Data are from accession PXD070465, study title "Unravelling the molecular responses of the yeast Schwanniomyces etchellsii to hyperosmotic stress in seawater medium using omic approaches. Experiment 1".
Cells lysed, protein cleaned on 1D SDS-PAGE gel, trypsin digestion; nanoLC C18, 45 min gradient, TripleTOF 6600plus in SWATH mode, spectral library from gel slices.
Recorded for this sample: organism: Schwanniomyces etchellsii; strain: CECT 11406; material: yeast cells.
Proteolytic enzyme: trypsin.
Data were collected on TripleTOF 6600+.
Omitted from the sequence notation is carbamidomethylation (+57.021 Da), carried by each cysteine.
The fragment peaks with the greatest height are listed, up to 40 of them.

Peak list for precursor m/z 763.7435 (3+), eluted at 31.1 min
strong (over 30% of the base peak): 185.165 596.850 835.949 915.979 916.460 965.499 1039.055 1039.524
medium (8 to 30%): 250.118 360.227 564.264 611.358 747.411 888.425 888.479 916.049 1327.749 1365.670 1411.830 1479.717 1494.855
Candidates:
#1 VLFVCTANYLGNIPAPLRDR (prob. 0.90)
Elemental formula: C103H165N29O28S | Calculated monoisotopic mass: 2288.2100 Da | Precursor error: -0.6 ppm | Cleavages seen: 5 of 19 | Precursor neutral mass: 2288.209 Da
Annotated peaks: a2 at 185.165; b3 at 360.227; y11^2+ at 611.358; y15^2+ at 835.949; b8-NH3 at 888.425; y16^2+ at 915.979; y17^2+ at 965.499; y18^2+ at 1039.055